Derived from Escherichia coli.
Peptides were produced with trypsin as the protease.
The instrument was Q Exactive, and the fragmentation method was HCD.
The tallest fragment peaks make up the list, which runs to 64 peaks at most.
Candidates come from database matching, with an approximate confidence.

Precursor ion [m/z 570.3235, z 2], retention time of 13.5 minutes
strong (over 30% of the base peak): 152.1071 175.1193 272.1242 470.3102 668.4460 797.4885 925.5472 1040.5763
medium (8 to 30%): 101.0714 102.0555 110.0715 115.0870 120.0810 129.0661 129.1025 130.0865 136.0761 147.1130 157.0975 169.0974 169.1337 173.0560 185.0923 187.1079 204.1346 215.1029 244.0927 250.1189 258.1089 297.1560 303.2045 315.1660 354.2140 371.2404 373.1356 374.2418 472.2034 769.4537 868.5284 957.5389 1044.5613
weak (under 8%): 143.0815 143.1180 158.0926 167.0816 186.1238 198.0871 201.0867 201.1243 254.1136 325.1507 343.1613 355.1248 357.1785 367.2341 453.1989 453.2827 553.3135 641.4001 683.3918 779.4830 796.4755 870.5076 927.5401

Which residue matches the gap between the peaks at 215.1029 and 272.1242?
That is a gap of 57.0213, so it matches glycine (G) (residue mass 57.0215).

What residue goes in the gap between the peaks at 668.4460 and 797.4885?
The observed gap, 129.0425, agrees with the residue mass of glutamate (E), 129.0426.

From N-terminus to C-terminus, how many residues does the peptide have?
A total of 10 residues.

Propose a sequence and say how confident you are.
VDGAEVVVK[Crotonyl]R, 0.99

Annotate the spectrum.
101.0714	GA-CO internal
102.0555	imm E
129.0661	GA internal
158.0926	y(1)-NH3
173.0560	DG internal
175.1193	y(1)
187.1079	a(2)
201.0867	AE internal
215.1029	b(2)
244.0927	DGA internal
254.1136	b(3)-H2O
258.1089	GAE internal
272.1242	b(3)
315.1660	a(4)
325.1507	b(4)-H2O
343.1613	b(4)
354.2140	y(2)-NH3
357.1785	GAEV internal
371.2404	y(2)
373.1356	DGAE internal
453.2827	y(3)-NH3
470.3102	y(3)
472.2034	b(5)
668.4460	y(5)
779.4830	y(6)-H2O
797.4885	y(6)
868.5284	y(7)
925.5472	y(8)
1040.5763	y(9)

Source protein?
NAD(P)H dehydrogenase (quinone) (Z1423/Z1504, Q8X4B4), residues 29 to 38; the same sequence is also encoded elsewhere (other genes: 1).

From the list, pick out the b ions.
b2, b3, b4 and b5.

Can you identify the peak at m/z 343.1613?
That peak, m/z 343.1613, is b(4): the first 4 residues (VDGA), charge 1+.